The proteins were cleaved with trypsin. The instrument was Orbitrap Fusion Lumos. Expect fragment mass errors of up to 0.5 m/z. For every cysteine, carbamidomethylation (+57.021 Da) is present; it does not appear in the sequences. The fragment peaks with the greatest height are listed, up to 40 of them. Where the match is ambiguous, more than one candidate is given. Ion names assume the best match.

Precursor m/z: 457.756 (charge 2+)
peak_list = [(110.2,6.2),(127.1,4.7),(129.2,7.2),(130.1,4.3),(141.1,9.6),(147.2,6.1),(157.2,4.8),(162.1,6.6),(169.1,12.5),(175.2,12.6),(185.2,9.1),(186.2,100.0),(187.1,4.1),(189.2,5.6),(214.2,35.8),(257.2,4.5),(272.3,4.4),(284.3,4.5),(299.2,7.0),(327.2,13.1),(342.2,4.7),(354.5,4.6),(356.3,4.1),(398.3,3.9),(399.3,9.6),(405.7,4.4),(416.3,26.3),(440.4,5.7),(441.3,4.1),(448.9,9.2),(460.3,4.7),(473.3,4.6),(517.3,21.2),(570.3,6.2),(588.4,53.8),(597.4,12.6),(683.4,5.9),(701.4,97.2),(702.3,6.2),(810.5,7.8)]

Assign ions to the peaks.
m/z 175.2: y1 +R
m/z 416.3: y4 +PSG
m/z 517.3: y5 +T
m/z 588.4: y6 +A
m/z 701.4: y7 +L
m/z 327.2: b3 +NVL
m/z 157.2: y1-H2O
m/z 399.3: y4-NH3
m/z 570.3: y6-H2O
m/z 186.2: a2
m/z 299.2: a3
m/z 214.2: b2 or y2-H2O
m/z 448.9: precursor-H2O^2+
m/z 702.3: y7 iso1

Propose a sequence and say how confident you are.
NVLATPSGR
Match confidence: 0.99

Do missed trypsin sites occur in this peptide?
No site was missed.

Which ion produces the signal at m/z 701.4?
For m/z 701.4, the assignment is y7: the last 7 residues (LATPSGR), charge 1+.